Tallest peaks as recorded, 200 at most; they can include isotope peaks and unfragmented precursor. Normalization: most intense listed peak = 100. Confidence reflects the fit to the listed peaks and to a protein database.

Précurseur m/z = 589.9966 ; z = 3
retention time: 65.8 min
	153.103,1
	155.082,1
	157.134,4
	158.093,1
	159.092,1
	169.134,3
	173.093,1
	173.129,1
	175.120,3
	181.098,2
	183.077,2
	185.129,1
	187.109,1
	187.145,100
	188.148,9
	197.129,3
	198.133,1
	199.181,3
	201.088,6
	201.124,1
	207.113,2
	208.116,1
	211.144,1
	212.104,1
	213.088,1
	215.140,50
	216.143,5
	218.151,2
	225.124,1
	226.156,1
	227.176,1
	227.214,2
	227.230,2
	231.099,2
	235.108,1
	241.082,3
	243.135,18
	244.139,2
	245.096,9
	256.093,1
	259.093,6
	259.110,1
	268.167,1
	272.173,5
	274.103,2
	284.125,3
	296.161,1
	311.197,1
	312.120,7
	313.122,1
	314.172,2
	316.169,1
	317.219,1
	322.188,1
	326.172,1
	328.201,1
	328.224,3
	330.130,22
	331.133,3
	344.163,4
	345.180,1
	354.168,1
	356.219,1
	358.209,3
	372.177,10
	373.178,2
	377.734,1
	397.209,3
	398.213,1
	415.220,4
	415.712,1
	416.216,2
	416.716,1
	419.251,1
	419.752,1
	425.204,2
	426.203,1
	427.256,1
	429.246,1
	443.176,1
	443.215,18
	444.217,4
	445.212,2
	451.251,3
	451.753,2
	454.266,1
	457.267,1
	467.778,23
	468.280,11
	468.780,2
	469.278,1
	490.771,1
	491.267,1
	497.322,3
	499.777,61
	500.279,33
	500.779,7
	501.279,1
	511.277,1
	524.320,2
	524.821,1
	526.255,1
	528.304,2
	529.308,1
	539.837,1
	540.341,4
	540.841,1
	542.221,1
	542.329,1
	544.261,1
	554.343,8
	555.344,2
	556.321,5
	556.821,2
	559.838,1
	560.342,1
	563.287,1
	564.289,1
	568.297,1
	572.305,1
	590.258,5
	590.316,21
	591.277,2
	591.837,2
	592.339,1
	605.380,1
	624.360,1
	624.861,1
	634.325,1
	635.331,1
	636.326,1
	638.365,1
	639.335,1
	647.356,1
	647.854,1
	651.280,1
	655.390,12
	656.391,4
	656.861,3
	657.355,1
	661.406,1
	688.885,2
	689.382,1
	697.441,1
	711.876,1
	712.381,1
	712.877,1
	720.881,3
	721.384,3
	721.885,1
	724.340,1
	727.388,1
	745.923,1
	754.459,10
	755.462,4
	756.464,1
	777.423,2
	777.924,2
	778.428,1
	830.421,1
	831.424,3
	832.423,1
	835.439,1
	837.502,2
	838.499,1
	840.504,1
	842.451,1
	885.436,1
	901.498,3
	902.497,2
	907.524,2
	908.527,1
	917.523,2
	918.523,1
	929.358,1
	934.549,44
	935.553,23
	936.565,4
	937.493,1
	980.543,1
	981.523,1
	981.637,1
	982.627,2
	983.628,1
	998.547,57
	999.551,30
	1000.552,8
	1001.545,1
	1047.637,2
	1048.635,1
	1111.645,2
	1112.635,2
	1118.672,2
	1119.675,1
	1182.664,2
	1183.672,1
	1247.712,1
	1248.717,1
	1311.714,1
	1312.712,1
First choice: TIIEEAIPM(+15.99)VTGPKPR
Reliability: 99%
Modified residues: oxidation on M9 | Elemental formula: C78H134N20O24S | Mass error: +4.5 ppm | Matched intensity: 84% | Cleavages seen: 13 of 15 | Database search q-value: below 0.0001 | Observed mass: 1766.968 Da | Residues the ladder does not order: T1-I2, P13-K14
Identified fragments: 187.15 [a2], 499.78 [y9 2+], 998.55 [y9], 215.14 [b2], 934.55 [y9-CH4SO], 500.28 [y9 2+ iso1], 999.55 [y9 iso1], 467.78 [y9-CH4SO 2+], 935.55 [y9-CH4SO iso1], 330.13 [int(EEA)], 443.22 [int(IEEA)], 243.14 [int(IE)], 655.39 [y6], 468.28 [y9-CH4SO 2+ iso1], 754.46 [y7], 372.18 [int(IEE)], 188.15 [a2 iso1], 245.10 [int(PM(+15.99))], 1000.55 [y9 iso2], 554.34 [y5], 500.78 [y9 2+ iso2], 312.12 [int(EEA-H2O)], 259.09 [int(EE)], 201.09 [int(EA)], 556.32 [y10 2+], 216.14 [b2 iso1], 272.17 [y2], 444.22 [int(IEEA) iso1], 157.13 [int(AI-CO)], 755.46 [y7 iso1], 344.16 [int(PM(+15.99)V)], 656.39 [y6 iso1], 497.32 [y4], 328.22 [b3], 901.50 [y8], 721.38 [y13 2+ iso1], 175.12 [y1], 451.25 [y8 2+], 331.13 [int(EEA) iso1], 199.18 [int(II-CO)], 720.88 [y13 2+], 241.08 [int(EE-H2O)], 197.13 [b2-H2O], 837.50 [y8-CH4SO], 314.17 [int(EAI)], 556.82 [y10 2+ iso1], 591.84 [y11 2+], 555.34 [y5 iso1], 445.21 [int(PM(+15.99)VT)], 524.32 [y10-CH4SO 2+], 777.42 [y14 2+], 373.18 [int(IEE) iso1], 468.78 [y9-CH4SO 2+ iso2], 244.14 [int(IE) iso1], 688.89 [y13-CH4SO 2+], 231.10 [int(EE-CO)], 451.75 [y8 2+ iso1], 1182.66 [y11], 777.92 [y14 2+ iso1], 183.08 [int(EA-H2O)], 1047.64 [y10-CH4SO], 902.50 [y8 iso1], 1118.67 [y11-CH4SO], 227.18 [int(II)], 469.28 [y9-CH4SO 2+ iso3], 981.52 [y9-NH3], 721.89 [y13 2+ iso2], 647.36 [y12-H2O 2+], 490.77 [y9-H2O 2+], 711.88 [y13-H2O 2+], 1183.67 [y11 iso1], 185.13 [int(AI)], 592.34 [y11 2+ iso1], 689.38 [y13-CH4SO 2+ iso1], 1119.68 [y11-CH4SO iso1], 1247.71 [y12-CH4SO], 1311.71 [y12], 524.82 [y10-CH4SO 2+ iso1], 419.25 [y8-CH4SO 2+], 457.27 [b4], 501.28 [y9 2+ iso3], 778.43 [y14 2+ iso2], 838.50 [y8-CH4SO iso1], 377.73 [y7 2+], 980.54 [y9-H2O], 559.84 [y11-CH4SO 2+], 173.13 [int(VT-CO)], 226.16 [int(PK)], 155.08 [int(GP)], 712.38 [y13-H2O 2+ iso1], 173.09 [int(EA-CO)], 211.14 [int(IP)], 1048.64 [y10-CH4SO iso1], 201.12 [int(VT)], 356.22 [int(IIE)], 1312.71 [y12 iso1], 158.09 [y1-NH3], 560.34 [y11-CH4SO 2+ iso1], 638.37 [y6-NH3], 647.85 [y12-H2O 2+ iso1], 419.75 [y8-CH4SO 2+ iso1], 1248.72 [y12-CH4SO iso1], 225.12 [int(IE-H2O)], 756.46 [y7 iso2], 296.16 [int(EAI-H2O)], 198.13 [b2-H2O iso1], 313.12 [int(EEA-H2O) iso1], 712.88 [y13-H2O 2+ iso2], 639.34 [b6-H2O], 354.17 [int(IEE-H2O)], 328.20 [y6 2+], 568.30 [b5-H2O]

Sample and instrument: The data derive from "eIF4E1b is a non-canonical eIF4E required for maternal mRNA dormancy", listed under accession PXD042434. The sample is from Danio rerio. Peptides were generated by digestion with trypsin. Fragmentation used: HCD.